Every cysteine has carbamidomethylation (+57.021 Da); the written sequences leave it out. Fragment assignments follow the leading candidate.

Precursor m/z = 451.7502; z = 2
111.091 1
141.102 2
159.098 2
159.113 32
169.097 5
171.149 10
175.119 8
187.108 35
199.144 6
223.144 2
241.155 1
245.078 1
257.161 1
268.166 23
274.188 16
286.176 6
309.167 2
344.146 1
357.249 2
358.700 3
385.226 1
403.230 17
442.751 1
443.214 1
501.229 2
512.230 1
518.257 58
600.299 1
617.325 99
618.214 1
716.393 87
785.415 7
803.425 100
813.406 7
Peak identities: 803.425 y7 | 617.325 y5 | 716.393 y6 | 518.257 y4 | 187.108 b2 | 159.113 a2 | 268.166 b3-H2O | 403.230 y3 | 274.188 y2 | 171.149 VV-CO internal | 175.119 y1 | 785.415 y7-H2O | 286.176 b3 | 199.144 VV internal | 169.097 b2-H2O | 358.700 y6^2 | 309.167 y5^2 | 501.229 y4-NH3 | 245.078 DE internal | 443.214 VVDE internal | 344.146 VDE internal | 257.161 y2-NH3 | 600.299 y5-NH3
Call: VSVVDEVR
Probability: 99%
PTMs: none
Calculated monoisotopic mass: 901.4869 Da
Error: -1.2 ppm
Organism: Ferrimicrobium acidiphilum
Observed mass: 901.486 Da
Order taken from the database: none

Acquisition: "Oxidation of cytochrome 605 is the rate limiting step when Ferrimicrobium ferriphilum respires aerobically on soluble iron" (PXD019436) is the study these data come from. Organism of origin: Ferrimicrobium acidiphilum DSM 19497. Enzymatic digestion was performed using trypsin. The mass spectrometer used was Orbitrap Fusion, with HCD as the fragmentation method.